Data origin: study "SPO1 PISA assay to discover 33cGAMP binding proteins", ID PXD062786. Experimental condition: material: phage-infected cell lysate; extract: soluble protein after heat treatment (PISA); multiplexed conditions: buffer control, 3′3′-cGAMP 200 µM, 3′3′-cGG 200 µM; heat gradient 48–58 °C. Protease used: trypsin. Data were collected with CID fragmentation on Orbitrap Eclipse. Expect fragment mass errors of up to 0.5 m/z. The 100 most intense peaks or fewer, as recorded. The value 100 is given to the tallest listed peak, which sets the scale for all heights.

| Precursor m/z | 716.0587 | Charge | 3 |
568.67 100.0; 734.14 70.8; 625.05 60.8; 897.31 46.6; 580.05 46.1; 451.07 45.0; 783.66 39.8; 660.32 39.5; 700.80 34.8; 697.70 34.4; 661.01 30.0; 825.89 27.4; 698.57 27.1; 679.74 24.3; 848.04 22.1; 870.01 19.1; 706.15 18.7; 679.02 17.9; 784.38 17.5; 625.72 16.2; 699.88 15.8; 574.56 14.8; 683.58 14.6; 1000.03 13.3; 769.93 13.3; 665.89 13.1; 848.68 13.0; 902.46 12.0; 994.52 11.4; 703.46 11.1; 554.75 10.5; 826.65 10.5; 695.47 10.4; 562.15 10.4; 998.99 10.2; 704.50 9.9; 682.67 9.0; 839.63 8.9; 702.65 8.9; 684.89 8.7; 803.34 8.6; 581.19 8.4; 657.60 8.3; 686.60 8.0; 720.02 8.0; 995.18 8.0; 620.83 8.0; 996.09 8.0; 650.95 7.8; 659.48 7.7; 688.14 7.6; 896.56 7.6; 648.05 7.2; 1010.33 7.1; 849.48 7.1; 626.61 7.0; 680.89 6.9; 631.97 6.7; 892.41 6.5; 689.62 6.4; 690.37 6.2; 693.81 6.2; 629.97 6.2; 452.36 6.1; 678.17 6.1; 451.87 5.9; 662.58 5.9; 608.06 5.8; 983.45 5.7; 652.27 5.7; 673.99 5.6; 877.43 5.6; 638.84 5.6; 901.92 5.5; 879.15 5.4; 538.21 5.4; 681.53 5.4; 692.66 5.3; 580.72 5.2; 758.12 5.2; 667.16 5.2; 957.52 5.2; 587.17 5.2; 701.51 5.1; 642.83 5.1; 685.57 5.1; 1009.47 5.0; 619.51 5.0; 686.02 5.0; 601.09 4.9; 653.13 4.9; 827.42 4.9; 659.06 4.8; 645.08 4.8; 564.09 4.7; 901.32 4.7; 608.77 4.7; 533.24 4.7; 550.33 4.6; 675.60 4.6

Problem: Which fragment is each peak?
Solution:
y1 +K[TMTpro]	451.07
y2 +E	580.05
y3 +V	679.02
y5 +AF	897.31
y6 +I	1010.33
b7^2+	568.67
b8^2+ +I	625.05
b10^2+ +AF	734.14
b11^2+ +V	783.66
y2-H2O	562.15
y1 13C	451.87

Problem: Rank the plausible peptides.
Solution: [TMTpro]-SYLSDEHIAFVEK[TMTpro]
Chance of being right: 0.98

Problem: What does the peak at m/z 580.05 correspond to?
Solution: At m/z 580.05 the ion is y2, which denotes the last 2 residues (EK), charge 1+.